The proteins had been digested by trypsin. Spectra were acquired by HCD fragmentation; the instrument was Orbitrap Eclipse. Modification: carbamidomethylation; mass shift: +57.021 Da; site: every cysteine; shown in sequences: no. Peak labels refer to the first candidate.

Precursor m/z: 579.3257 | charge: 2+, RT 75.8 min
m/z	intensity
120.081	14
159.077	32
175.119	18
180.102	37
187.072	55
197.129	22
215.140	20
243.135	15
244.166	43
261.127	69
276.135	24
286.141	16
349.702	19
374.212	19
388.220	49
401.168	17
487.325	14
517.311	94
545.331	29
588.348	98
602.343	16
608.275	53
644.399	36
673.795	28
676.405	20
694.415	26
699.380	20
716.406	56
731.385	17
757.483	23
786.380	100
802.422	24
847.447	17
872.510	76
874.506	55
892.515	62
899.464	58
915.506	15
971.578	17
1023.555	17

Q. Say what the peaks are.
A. 244.166 = y2 +PK, 545.331 = y5 +TSL, 644.399 = y6 +V, 757.483 = y7 +L, 872.510 = y8 +D, 971.578 = y9 +V, 187.072 = b2 +DA, 286.141 = b3 +V, 401.168 = b4 +D, 159.077 = a2

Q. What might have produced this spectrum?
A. DAVDLVTSLPK [almost certain]
Further peaks fit a co-eluting peptide: VPLPSLSPTMQAGTIAR/3 at m/z 580.32, with 175.119 = y1, 197.129 = b2, 517.311 = y5, 588.348 = y6, 694.415 = b7, 716.406 = y7, 847.447 = y8, 892.515 = b9, 1023.555 = b10